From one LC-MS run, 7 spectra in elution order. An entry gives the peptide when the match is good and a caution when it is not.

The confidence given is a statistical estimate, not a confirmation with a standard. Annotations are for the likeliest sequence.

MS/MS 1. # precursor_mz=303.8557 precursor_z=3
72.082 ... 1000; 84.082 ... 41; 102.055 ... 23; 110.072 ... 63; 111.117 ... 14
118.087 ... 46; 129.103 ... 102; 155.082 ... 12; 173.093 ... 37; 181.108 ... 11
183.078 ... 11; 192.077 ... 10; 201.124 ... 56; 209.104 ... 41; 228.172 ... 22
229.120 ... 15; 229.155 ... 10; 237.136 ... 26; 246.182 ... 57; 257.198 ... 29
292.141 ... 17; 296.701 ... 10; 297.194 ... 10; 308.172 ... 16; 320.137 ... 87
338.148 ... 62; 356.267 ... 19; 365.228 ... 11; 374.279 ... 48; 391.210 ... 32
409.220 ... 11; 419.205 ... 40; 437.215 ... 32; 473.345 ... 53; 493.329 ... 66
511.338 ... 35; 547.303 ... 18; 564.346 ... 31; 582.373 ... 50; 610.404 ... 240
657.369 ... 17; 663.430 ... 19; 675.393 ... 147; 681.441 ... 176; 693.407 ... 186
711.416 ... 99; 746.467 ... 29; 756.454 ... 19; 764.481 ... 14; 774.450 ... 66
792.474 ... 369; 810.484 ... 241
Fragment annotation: 72.082 = immonium V, 84.082 = immonium K-17, 102.055 = immonium E, 110.072 = immonium H, 118.087 = y_1, 181.108 = int AH-28, 201.124 = a_2, 209.104 = int AH, 228.172 = y_2-18, 229.120 = b_2, 229.155 = y_2-17, 237.136 = int HV, 246.182 = y_2, 257.198 = int KK, 297.194 = y_5-17^2, 308.172 = int AHV, 320.137 = int EAH-18, 338.148 = int EAH, 356.267 = y_3-18, 365.228 = int HVK, 374.279 = y_3, 409.220 = a_4, 419.205 = b_4-18, 437.215 = b_4, 473.345 = y_4, 493.329 = int HVKK, 610.404 = y_5, 681.441 = y_6, 764.481 = a_7, 792.474 = b_7, 810.484 = y_7
Sequences that fit: {"VEAHVKKV": "50%", "HAEVVKKV": "45%"}
The fragments do not clearly separate these candidates.

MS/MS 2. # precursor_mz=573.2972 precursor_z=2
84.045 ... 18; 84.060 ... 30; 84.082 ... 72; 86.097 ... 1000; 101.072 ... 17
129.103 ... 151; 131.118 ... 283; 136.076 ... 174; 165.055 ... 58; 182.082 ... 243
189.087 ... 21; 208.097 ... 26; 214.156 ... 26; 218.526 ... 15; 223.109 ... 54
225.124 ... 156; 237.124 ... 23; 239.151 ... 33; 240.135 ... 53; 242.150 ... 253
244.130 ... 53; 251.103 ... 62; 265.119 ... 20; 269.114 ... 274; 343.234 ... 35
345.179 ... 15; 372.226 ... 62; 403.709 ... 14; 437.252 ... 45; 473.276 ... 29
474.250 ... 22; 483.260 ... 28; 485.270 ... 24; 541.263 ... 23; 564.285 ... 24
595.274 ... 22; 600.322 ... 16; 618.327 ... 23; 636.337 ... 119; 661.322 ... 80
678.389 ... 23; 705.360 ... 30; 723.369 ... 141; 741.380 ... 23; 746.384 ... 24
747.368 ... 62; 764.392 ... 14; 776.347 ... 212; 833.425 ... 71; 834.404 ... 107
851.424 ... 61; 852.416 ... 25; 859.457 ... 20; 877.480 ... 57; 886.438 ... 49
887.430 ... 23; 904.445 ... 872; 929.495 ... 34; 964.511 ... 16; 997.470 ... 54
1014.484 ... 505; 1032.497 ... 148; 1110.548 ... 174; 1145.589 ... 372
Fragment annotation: 84.045 = immonium Q-17, 84.082 = immonium K-17, 86.097 = immonium L/I, 101.072 = immonium Q, 136.076 = immonium Y, 182.082 = y_1, 214.156 = a_2, 225.124 = b_2-17, 237.124 = int TY-28, 242.150 = b_2, 244.130 = int KD, 251.103 = y_2-18, 265.119 = int TY, 269.114 = y_2, 345.179 = int DKT, 372.226 = int KDK, 473.276 = int KDKT, 474.250 = b_8-17^2, 485.270 = b_4, 661.322 = y_5, 776.347 = y_6, 877.480 = b_7, 886.438 = y_7-18, 904.445 = y_7, 964.511 = b_8, 1014.484 = y_8-18, 1032.497 = y_8, 1145.589 = precursor
Sequences that fit: {"IQKDKTYSY": "99%"}
Species: Homo sapiens

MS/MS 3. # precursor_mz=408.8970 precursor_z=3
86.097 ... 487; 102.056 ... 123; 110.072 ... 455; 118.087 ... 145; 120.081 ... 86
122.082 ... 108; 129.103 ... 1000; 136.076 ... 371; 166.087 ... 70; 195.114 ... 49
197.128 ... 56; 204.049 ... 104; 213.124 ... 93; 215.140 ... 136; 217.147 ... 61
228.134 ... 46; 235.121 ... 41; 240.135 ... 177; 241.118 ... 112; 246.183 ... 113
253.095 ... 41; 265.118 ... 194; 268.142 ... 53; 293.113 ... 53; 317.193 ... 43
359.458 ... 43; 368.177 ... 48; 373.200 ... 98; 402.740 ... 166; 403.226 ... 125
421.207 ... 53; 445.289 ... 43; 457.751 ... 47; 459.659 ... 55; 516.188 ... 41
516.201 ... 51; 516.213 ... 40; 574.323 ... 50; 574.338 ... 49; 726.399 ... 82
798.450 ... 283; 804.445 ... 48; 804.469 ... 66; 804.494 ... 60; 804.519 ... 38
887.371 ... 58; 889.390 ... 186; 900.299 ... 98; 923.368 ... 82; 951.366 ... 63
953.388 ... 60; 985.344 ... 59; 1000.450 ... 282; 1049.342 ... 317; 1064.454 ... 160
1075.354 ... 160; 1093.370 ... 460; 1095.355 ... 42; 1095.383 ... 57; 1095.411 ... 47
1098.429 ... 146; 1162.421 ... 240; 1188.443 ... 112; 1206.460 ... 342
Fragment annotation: 102.056 = immonium E, 110.072 = immonium H, 118.087 = y_1, 136.076 = immonium Y, 240.135 = b_2-18, 241.118 = b_2-17, 246.183 = y_2, 368.177 = b_6-17^2, 402.740 = y_7^2, 403.226 = precursor-17^3, 421.207 = b_3, 804.469 = y_7
Sequences that fit: {"KEYPPHVQKV": "90%"}
Species: Homo sapiens

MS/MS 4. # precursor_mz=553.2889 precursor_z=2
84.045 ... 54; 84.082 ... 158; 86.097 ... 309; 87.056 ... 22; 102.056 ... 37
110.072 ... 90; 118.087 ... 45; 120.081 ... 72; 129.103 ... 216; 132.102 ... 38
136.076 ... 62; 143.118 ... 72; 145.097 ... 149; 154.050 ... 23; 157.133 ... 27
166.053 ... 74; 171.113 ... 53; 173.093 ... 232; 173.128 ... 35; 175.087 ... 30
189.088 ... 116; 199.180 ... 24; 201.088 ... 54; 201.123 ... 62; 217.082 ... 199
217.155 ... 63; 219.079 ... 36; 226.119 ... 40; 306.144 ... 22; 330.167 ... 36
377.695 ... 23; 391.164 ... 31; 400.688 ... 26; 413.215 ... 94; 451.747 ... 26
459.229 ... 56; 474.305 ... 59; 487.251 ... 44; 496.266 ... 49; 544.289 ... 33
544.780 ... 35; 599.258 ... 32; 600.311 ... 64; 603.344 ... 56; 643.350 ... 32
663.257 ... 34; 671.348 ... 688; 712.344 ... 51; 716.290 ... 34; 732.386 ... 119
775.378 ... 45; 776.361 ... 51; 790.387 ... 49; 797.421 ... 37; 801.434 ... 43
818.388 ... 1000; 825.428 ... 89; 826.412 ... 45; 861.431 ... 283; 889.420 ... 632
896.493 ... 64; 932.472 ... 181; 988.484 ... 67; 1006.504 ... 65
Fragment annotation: 84.045 = immonium E-18, 86.097 = immonium L/I, 102.056 = immonium E, 118.087 = y_1, 143.118 = int AV-28, 171.113 = int AV, 173.128 = int IS-28, 201.123 = int IS, 217.155 = y_2, 219.079 = int AM[Oxidation], 330.167 = int EIS, 400.688 = b_8-18^2, 544.289 = precursor-18^2, 544.780 = precursor-17^2, 600.311 = b_6, 643.350 = a_7, 671.348 = b_7, 790.387 = a_8, 818.388 = b_8, 825.428 = b_9-64, 861.431 = a_9, 889.420 = b_9, 988.484 = b_10
Sequences that fit: {"REISGGAM[Oxidation]AVV": "99%"}
Species: Homo sapiens

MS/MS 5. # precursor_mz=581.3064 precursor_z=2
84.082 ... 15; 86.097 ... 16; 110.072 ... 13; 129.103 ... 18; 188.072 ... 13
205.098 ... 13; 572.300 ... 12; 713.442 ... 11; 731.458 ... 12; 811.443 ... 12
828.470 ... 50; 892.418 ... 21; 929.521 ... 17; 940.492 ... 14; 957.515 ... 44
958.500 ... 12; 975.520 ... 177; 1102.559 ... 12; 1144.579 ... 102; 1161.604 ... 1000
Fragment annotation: 86.097 = immonium L/I, 205.098 = y_1, 572.300 = precursor-18^2, 713.442 = b_6, 811.443 = b_7-17, 828.470 = b_7, 892.418 = y_7, 929.521 = a_8, 940.492 = b_8-17, 957.515 = b_8, 1161.604 = precursor
Sequences that fit: {"RISSIRDEW": "90%"}
Species: Homo sapiens

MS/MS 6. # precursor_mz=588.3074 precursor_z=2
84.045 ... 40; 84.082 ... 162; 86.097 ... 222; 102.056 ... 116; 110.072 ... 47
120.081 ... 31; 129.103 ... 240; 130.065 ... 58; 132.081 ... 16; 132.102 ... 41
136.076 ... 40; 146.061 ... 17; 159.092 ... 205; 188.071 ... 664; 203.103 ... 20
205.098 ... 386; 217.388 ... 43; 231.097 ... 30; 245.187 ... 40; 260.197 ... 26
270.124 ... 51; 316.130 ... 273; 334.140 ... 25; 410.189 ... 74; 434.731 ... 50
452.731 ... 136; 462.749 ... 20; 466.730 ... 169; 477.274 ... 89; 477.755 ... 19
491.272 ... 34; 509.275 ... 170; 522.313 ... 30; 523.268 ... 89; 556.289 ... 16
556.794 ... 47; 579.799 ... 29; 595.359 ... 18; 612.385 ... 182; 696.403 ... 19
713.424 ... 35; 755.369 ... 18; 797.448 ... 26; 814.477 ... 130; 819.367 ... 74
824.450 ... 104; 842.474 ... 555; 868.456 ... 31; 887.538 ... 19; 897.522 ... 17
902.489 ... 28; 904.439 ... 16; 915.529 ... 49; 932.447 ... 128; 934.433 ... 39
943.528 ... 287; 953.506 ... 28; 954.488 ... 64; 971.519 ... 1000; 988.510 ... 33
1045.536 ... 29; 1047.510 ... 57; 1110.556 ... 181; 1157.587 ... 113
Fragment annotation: 84.045 = immonium E-18, 84.082 = immonium K-17, 86.097 = immonium L/I, 102.056 = immonium E, 159.092 = immonium W, 203.103 = int TE-28, 205.098 = y_1, 231.097 = int TE, 316.130 = y_2-18, 334.140 = y_2, 477.755 = b_8-17^2, 579.799 = precursor-17^2, 595.359 = b_5-17, 612.385 = b_5, 696.403 = b_6-17, 713.424 = b_6, 814.477 = a_7, 842.474 = b_7, 934.433 = y_7, 943.528 = a_8, 953.506 = b_8-18, 954.488 = b_8-17, 971.519 = b_8, 1047.510 = y_8
Sequences that fit: {"KLRVDTEEW": "99%"}
Species: Homo sapiens

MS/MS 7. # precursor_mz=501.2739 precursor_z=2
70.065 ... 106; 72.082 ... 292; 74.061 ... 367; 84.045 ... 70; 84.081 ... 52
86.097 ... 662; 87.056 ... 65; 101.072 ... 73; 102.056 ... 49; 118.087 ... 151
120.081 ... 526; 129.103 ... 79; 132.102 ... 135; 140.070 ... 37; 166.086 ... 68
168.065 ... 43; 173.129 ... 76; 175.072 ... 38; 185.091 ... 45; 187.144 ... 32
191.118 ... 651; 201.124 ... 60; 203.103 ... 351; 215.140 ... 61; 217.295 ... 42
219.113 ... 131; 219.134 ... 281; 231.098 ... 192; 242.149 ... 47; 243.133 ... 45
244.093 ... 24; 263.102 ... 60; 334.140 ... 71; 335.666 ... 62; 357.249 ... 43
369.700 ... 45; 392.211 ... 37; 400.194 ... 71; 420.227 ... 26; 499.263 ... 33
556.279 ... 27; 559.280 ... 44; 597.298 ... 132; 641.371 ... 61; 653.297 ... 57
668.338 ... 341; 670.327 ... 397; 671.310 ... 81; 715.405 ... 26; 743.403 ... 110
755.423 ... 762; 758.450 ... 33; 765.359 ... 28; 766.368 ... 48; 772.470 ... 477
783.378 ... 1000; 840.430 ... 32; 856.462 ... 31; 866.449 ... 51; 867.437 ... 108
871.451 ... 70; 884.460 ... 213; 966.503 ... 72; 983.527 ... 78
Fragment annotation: 72.082 = immonium V, 74.061 = immonium T, 84.045 = immonium E-18, 86.097 = immonium L/I, 87.056 = a_1, 102.056 = immonium E, 118.087 = y_1, 201.124 = y_2-18, 219.134 = y_2, 244.093 = b_2, 335.666 = b_6^2, 392.211 = b_7^2, 400.194 = b_3, 499.263 = b_4, 556.279 = b_5, 653.297 = b_6-17, 670.327 = b_6, 758.450 = y_7, 856.462 = a_8, 866.449 = b_8-18, 867.437 = b_8-17, 884.460 = b_8
Sequences that fit: {"NERVGNLTV": "99%"}
Species: Homo sapiens

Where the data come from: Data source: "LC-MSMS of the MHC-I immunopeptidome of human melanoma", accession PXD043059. Origin (species): Homo sapiens. Measurement was carried out with no protease digestion. Spectrometer: orbitrap.